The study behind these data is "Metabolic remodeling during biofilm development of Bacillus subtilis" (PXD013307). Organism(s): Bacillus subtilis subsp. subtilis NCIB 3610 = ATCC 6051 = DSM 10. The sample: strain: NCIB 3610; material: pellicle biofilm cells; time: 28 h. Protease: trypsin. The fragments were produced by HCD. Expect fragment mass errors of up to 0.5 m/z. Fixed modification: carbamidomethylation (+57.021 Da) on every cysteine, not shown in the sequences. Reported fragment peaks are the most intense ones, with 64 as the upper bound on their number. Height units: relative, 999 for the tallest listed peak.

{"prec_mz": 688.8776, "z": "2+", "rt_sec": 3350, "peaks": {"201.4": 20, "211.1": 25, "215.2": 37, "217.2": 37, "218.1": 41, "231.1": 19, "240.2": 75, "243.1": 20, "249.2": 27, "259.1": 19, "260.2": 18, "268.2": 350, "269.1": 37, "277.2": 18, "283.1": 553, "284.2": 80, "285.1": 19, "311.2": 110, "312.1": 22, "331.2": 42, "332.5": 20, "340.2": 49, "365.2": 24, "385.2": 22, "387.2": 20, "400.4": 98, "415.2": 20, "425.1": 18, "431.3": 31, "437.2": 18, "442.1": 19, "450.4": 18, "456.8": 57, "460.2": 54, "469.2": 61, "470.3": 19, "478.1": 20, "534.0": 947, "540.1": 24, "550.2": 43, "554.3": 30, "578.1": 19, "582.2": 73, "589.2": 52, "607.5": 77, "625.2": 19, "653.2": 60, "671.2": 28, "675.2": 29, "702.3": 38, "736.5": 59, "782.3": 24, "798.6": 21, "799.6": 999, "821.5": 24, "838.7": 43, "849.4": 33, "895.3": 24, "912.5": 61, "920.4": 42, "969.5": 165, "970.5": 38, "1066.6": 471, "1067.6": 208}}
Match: YFPGLPLEELAK 0.99
PTMs: none
Molecular formula: C67H101N13O18
Theoretical neutral mass: 1375.7388 Da
Share of listed intensity explained: 69%
Cleavages seen: 9 of 11
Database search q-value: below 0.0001
Protein: UDP-glucose 6-dehydrogenase TuaD (tuaD, O32271)
Location: 443-454
Stretches of unproven order: Y1-F2, A11-K12
Peak annotations: 218.1: y_2, 331.2: y_3, 460.2: y_4, 589.2: y_5, 702.3: y_6, 799.6: y_7, 400.4: y_7++, 912.5: y_8, 456.8: y_8++, 969.5: y_9, 1066.6: y_10, 534.0: y_10++, 311.2: b_2, 675.2: b_6, 283.1: a_2, 550.2: a_5, 970.5: y_9 iso1, 1067.6: y_10 iso1